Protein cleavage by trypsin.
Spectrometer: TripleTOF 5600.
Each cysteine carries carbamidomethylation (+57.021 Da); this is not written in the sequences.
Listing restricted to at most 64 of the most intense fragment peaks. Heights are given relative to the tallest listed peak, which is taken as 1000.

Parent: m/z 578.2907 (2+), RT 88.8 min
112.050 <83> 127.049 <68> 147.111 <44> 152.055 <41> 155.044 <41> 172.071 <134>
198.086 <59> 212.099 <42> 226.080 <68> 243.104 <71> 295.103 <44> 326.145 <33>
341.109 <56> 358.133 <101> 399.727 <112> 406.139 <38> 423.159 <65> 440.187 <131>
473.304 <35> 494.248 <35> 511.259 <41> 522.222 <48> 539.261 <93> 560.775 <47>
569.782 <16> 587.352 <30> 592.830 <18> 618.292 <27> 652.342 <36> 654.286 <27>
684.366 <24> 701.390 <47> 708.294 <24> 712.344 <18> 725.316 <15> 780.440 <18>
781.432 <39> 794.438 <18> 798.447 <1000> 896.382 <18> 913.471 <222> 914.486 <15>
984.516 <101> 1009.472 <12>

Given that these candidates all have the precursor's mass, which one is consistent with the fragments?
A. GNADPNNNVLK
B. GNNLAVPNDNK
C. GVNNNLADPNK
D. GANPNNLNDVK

A - GNADPNNNVLK. The number of matched b and y ions is 13 for A, 4 for B, 2 for C and 4 for D.

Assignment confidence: very strong, 99%
Fragment assignments:
798.447: y_7
913.471: y_8
172.071: b_2
440.187: internal PNNN
399.727: y_7++
984.516: y_9
358.133: b_4
243.104: b_3
226.080: b_3-NH3
341.109: b_4-NH3
701.390: y_6
147.111: y_1
155.044: b_2-NH3
781.432: y_7-NH3
652.342: internal PNNNVL
473.304: y_4
326.145: internal PNN
587.352: y_5
684.366: y_6-NH3
896.382: b_9
569.782: parent-NH3++
1009.472: b_10